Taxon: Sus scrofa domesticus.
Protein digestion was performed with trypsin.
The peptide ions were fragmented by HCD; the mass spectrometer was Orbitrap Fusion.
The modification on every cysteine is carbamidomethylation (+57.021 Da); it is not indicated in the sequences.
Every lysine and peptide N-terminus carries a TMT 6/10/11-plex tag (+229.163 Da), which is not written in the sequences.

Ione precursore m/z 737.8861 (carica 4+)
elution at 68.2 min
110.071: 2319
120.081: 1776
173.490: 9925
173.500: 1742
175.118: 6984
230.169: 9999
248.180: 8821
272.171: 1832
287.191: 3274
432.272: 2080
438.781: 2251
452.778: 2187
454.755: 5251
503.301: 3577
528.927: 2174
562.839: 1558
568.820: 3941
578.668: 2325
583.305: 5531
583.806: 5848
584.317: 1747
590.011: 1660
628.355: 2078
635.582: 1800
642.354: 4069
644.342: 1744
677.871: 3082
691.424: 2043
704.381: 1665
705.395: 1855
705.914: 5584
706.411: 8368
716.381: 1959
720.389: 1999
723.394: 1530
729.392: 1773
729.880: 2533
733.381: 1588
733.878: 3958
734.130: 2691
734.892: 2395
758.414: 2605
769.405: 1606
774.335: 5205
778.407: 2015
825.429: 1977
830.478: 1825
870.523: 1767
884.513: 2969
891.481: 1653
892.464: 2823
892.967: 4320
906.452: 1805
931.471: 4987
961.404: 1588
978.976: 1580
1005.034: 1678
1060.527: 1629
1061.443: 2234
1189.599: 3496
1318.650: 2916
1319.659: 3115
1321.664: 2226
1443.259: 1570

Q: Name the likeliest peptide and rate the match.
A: KFEEGSFANSIDQEPARPQPSR
Confidence: 98%

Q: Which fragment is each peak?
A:
mz,ion
120.081,imm. F
175.118,y1
230.169,tag ion
432.272,b3^2+
454.755,y8^2+
568.820,b6^2+
583.305,y10^2+
583.806,y10^2+ iso1
584.317,y5
642.354,b7^2+
677.871,b8^2+
723.394,y6-NH3
733.381,precursor-H2O^4+
734.892,b9^2+
769.405,b10-H2O^2+
778.407,b10^2+
891.481,y8-NH3
892.464,b12^2+
892.967,b12^2+ iso1
978.976,y18^2+
1060.527,b15-H2O^2+